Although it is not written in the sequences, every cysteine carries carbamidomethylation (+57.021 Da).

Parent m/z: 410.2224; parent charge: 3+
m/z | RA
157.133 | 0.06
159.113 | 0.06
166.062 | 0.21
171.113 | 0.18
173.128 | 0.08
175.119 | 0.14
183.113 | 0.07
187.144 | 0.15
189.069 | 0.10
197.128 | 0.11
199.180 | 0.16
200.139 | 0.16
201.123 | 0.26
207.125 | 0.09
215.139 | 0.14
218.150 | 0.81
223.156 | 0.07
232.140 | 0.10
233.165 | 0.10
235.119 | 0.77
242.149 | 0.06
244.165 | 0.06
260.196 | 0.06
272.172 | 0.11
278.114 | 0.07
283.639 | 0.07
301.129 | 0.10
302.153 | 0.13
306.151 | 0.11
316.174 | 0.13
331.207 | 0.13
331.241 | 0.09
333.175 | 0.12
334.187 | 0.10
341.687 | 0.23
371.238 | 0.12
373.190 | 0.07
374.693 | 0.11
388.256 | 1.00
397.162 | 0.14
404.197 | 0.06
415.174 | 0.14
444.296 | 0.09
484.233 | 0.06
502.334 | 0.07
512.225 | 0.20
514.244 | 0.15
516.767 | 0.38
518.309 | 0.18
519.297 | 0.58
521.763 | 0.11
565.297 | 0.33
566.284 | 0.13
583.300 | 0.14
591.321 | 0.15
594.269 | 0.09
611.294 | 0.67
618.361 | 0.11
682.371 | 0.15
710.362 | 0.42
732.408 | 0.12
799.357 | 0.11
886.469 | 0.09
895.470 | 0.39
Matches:
#1 VPHYNVMGIAK	very high, 99%
Modified residues: none
Theoretical neutral mass: 1227.6434 Da
Error: +1.6 ppm
Intensity explained: 69%
Protein match: Enoyl-[acyl-carrier-protein] reductase [NADH] FabI (fabI, O67505)
Observed mass: 1227.645 Da
Residues whose order the peaks leave open: G8-I9, A10-K11
Peaks accounted for:
ion	m/z
int(GI)	171.11
int(MG)	189.07
b2	197.13
y2-H2O	200.14
y2-NH3	201.12
int(PH-CO)	207.13
y2	218.15
int(PH)	235.12
int(GIA)	242.15
int(YN)	278.11
int(HY)	301.13
int(MGI)	302.15
b5++	306.15
b3-H2O	316.17
b3	334.19
int(MGIA)	373.19
y4	388.26
int(HYN)	415.17
int(PHYN)	512.23
int(HYNV)	514.24
y9++	516.77
y5	519.30
y10++	565.30
a5	583.30
b5-NH3	594.27
b5	611.29
y6	618.36
a6	682.37
b6	710.36
y7	732.41
y8	895.47

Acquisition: Source organism: Aquifex aeolicus. The sample: strain: VF5; material: cells; medium: SME mineral medium with thiosulfate under H2/CO2; time: late exponential phase; extract: total protein extract (5% SDS), S-Trap digestion. Digest: trypsin. Instrument used: Q Exactive. Fragmentation used: HCD.